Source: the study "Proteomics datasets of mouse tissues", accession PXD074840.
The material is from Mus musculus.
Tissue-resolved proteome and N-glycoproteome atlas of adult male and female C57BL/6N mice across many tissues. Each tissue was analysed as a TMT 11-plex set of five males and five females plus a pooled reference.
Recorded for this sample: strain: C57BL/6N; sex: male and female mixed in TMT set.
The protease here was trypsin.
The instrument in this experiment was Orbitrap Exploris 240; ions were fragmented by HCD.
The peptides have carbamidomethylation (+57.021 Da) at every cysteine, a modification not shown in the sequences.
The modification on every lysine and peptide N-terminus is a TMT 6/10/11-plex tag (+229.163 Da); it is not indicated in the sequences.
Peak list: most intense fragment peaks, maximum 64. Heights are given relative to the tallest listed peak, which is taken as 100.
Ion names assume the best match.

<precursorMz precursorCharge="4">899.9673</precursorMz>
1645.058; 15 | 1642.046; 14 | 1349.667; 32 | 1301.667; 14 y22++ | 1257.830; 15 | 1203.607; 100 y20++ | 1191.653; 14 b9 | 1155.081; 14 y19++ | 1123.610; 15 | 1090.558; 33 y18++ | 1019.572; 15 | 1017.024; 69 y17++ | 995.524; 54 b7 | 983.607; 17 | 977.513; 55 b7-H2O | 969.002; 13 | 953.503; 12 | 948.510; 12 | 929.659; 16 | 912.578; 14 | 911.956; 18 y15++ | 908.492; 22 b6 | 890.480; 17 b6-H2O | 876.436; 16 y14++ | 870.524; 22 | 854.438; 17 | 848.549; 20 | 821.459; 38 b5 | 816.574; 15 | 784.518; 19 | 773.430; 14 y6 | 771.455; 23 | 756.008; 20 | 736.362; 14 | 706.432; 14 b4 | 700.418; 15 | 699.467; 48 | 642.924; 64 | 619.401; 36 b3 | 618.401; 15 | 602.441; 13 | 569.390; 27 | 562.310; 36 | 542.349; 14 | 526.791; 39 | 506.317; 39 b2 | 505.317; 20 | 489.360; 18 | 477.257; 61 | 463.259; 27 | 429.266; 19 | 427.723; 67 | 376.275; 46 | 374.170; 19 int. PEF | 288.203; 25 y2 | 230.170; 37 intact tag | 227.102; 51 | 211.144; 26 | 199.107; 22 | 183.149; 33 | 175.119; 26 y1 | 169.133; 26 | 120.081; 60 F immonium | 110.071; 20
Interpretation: YILSDSSPVPEFPLAYLTSENRDVWAELR
Certainty: confident, 99%
Chemical formula: C162[13C]4H251N38[15N]O50
Calculated mass: 3595.8402 Da
Mass error: -0.0 ppm
Share of listed intensity explained: 41%
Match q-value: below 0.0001
Protein: Carnitine O-palmitoyltransferase 2, mitochondrial (Cpt2, P52825)
Location: 275-303
Species: Mus musculus
Measured neutral mass: 3595.840 Da
Residues the ladder does not order: Y1-I2, P8-V9, P13-L14, Y16-D23, V24-E27
Likely co-fragmented peptide: AQLSAAVLTLLIK, 2+, precursor 900.09. Ions: 376.28: y1; 429.27: b2; 489.36: y2; 542.35: b3; 602.44: y3; 700.42: b5; 771.46: b6; 816.57: y5; 870.52: b7; 929.66: y6; 983.61: b8; 1257.83: y10